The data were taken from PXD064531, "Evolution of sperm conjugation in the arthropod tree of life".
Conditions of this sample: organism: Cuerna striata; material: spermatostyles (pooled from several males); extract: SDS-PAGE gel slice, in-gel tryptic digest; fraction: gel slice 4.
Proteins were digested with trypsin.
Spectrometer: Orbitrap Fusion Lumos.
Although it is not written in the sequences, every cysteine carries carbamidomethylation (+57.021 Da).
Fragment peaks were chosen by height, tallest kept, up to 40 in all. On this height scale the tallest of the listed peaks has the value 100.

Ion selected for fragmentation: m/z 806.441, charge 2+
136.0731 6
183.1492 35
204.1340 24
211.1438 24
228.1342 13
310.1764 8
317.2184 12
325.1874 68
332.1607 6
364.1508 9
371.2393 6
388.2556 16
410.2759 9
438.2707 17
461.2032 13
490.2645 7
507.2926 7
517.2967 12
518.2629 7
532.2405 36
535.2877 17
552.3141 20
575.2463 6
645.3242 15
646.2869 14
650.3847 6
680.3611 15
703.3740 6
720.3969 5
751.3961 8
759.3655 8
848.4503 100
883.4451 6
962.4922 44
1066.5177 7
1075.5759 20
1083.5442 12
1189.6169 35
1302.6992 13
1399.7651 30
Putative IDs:
1) [+42.0106]-AVPLNLNPAYEAIGK, probability 0.99
Elemental formula: C74H118N18O22
Explained intensity: 84%
Backbone bonds with an ion: 12 of 14
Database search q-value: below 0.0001
Observed mass: 1610.867 Da
Residues the ladder does not order: A1-V2, G14-K15
Annotation: 204.1340: y2, 317.2184: y3, 388.2556: y4, 517.2967: y5, 680.3611: y6, 751.3961: y7, 848.4503: y8, 962.4922: y9, 1075.5759: y10, 1189.6169: y11, 1302.6992: y12, 1399.7651: y13, 310.1764: b3, 650.3847: b6, 183.1492: internal-PL-CO, 211.1438: internal-PL, 228.1342: internal-LN, 325.1874: internal-PLN, 332.1607: internal-PAY, 364.1508: internal-AYE, 438.2707: internal-PLNL, 461.2032: internal-PAYE, 532.2405: internal-PAYEA, 552.3141: internal-PLNLN, 645.3242: internal-PAYEAI, 136.0731: immonium Y